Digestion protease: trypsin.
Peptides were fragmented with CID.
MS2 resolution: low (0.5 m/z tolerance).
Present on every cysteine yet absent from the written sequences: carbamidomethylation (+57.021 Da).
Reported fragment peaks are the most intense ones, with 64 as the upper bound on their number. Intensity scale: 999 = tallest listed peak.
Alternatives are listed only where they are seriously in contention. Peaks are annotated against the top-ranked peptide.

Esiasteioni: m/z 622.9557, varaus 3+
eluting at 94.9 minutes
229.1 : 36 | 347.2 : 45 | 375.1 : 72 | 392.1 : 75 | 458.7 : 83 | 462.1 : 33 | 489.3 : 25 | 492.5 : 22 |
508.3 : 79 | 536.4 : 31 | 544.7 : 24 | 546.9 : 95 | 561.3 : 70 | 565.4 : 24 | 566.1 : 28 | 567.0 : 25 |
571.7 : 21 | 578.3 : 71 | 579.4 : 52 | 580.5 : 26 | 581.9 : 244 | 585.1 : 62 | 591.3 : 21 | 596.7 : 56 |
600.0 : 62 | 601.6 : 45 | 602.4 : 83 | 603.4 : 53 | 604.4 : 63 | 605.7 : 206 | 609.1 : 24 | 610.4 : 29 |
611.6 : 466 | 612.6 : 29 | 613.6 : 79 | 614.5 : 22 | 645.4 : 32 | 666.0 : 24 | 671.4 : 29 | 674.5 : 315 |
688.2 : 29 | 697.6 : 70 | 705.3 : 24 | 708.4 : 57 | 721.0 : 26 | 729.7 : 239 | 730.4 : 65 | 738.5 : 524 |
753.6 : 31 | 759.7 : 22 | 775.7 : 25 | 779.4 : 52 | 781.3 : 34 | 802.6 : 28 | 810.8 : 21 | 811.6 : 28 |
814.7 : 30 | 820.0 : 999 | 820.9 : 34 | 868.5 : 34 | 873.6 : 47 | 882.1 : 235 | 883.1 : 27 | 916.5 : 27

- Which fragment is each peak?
  y3 (347.2) | y4 (462.1) | y5 (561.3) | y6 (708.4) | y7 (779.4) | y8 (916.5) | y8^2 (458.7) | y10^2 (581.9) | y12^2 (674.5) | y13^2 (738.5) | y14^2 (820.0) | y14^3 (546.9) | b2 (229.1) | b3 (392.1) | b6 (705.3) | y13-18^2 or y13-17^2 (729.7)

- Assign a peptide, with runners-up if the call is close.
  NNYQNAFVHAFVDGDR
Chance of being right: 99%

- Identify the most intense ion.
  The annotation at m/z 820.0 is y14^2, which stands for the last 14 residues (YQNAFVHAFVDGDR), charge 2+.

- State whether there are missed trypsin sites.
  The peptide contains none.

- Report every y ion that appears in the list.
  y3, y4, y5, y6, y7, y8, y10, y12, y13 and y14.